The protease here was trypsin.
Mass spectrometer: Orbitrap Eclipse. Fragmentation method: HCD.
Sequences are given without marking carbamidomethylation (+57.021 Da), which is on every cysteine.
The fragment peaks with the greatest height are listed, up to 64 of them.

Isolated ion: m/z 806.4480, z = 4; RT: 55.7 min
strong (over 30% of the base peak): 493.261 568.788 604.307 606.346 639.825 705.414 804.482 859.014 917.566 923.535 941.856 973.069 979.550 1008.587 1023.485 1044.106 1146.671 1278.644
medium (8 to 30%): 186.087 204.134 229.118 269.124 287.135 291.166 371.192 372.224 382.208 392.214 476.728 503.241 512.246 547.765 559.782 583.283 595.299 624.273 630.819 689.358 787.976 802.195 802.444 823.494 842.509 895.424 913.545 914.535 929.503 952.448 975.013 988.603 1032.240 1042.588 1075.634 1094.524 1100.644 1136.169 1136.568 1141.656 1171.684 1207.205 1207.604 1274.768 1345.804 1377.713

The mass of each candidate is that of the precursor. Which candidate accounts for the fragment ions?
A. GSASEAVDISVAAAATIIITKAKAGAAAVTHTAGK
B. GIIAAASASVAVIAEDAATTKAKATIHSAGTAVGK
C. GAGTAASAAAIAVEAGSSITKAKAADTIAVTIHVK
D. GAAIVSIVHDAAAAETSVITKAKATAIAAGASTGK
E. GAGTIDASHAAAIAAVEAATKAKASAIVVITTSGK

It is E, GAGTIDASHAAAIAAVEAATKAKASAIVVITTSGK. Totals of matched b and y ions: 1 for A, 1 for B, 4 for C, 4 for D and 42 for E.

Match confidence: 0.99
Annotation: b3 at 186.087; y2 at 204.134; ID internal at 229.118; b4-H2O at 269.124; b4 at 287.135; y3 at 291.166; AAVE internal at 371.192; AATK internal at 372.224; b5-H2O at 382.208; y4 at 392.214; b11++ at 476.728; y5 at 493.261; b12-H2O++ at 503.241; b12++ at 512.246; b13-H2O++ at 559.782; b13++ at 568.788; b14-H2O++ at 595.299; b14++ at 604.307; y6 at 606.346; b15-H2O++ at 630.819; b15++ at 639.825; b16++ at 689.358; y7 at 705.414; y16++ at 787.976; precursor-NH3++++ at 802.195; precursor-NH3++++ isotope at 802.444; y8 at 804.482; y17++ at 823.494; y18++ at 859.014; y19-H2O++ at 914.535; y9 at 917.566; y19++ at 923.535; y30+++ at 941.856; b11 at 952.448; y20++ at 973.069; b22++ at 975.013; y31+++ at 979.550; y10 at 988.603; y21++ at 1008.587; b12 at 1023.485; y33+++ at 1032.240; y22++ at 1044.106; y11 at 1075.634; y23++ at 1100.644; y24++ at 1136.169; b13 at 1136.568; y12 at 1146.671; y25++ at 1171.684; y26++ at 1207.205; b14 at 1207.604; y13 at 1274.768; b15 at 1278.644; y14 at 1345.804; b16 at 1377.713